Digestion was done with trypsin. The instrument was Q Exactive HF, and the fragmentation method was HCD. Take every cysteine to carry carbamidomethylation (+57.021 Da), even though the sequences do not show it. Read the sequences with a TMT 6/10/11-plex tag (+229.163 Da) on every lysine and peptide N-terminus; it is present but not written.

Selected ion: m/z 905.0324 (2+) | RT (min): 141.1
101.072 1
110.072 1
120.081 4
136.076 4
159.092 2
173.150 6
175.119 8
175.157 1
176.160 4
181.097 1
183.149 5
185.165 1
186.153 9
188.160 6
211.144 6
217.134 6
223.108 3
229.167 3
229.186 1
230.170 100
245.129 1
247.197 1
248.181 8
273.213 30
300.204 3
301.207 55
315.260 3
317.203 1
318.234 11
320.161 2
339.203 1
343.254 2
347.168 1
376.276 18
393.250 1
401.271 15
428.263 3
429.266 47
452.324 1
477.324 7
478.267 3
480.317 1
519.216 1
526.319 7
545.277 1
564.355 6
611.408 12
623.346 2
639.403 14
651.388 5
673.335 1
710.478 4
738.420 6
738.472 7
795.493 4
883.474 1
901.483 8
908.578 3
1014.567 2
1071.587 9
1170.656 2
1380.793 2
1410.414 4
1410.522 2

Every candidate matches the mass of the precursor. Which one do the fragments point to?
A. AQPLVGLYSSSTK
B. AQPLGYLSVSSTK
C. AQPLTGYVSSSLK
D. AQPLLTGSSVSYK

Option A, AQPLVGLYSSSTK. How many b and y ions match? 17 for A, 10 for B, 7 for C and 7 for D.

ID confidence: almost certain
Ions assigned: 230.170 is cleaved tag; 301.207 is b_1; 429.266 is b_2; 273.213 is a_1; 376.276 is y_1; 401.271 is a_2; 639.403 is b_4; 611.408 is a_4; 1071.587 is y_8; 901.483 is y_6; 526.319 is b_3; 477.324 is y_2; 738.472 is b_5; 564.355 is y_3; 738.420 is y_5; 211.144 is internal-PL; 651.388 is y_4; 183.149 is internal-PL-CO; 710.478 is a_5; 136.076 is immonium Y; 795.493 is b_6; 908.578 is b_7; 1170.656 is y_9; 1014.567 is y_7; 1380.793 is y_11; 480.317 is internal-PLVGL; 101.072 is immonium Q; 339.203 is internal-QPL; 883.474 is y_6-H2O